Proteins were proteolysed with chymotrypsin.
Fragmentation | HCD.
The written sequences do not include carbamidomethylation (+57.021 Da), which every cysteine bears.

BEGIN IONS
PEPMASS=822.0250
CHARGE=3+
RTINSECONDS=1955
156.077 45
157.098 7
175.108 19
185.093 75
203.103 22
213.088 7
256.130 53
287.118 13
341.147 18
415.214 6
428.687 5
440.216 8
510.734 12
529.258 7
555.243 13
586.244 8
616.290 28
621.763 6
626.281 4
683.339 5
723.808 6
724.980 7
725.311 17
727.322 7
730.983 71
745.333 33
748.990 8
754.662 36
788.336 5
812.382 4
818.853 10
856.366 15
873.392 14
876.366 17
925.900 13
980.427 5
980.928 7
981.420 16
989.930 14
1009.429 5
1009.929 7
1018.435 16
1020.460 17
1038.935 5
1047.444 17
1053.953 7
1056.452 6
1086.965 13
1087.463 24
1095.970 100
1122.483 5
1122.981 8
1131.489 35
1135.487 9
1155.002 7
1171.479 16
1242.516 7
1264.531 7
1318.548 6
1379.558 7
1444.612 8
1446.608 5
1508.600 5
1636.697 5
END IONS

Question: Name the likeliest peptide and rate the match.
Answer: TTAPDQVDKEDEDFQESNKMH
Confidence: confident, 99%
Close rivals: n/a

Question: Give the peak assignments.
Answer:
  156.077 y1
  175.108 a2
  185.093 b2-H2O
  203.103 b2
  213.088 int PD
  256.130 b3-H2O
  287.118 y2
  341.147 int PDQ
  415.214 y3
  428.687 y7-NH3^2+
  440.216 int PDQV
  510.734 y8^2+
  529.258 y4
  555.243 int PDQVD
  616.290 y5
  683.339 int PDQVDK
  727.322 y6-H2O
  730.983 y18^3+
  745.333 y6
  754.662 y19^3+
  818.853 y13^2+
  856.366 y7-NH3
  873.392 y7
  876.366 y14^2+
  925.900 y15^2+
  980.928 y16-H2O^2+
  981.420 y16-NH3^2+
  989.930 y16^2+
  1020.460 y8
  1038.935 y17-NH3^2+
  1047.444 y17^2+
  1086.965 y18-H2O^2+
  1087.463 y18-NH3^2+
  1095.970 y18^2+
  1122.483 y19-H2O^2+
  1122.981 y19-NH3^2+
  1131.489 y19^2+
  1135.487 y9
  1155.002 b20^2+
  1264.531 y10
  1379.558 y11
  1444.612 b13
  1508.600 y12
  1636.697 y13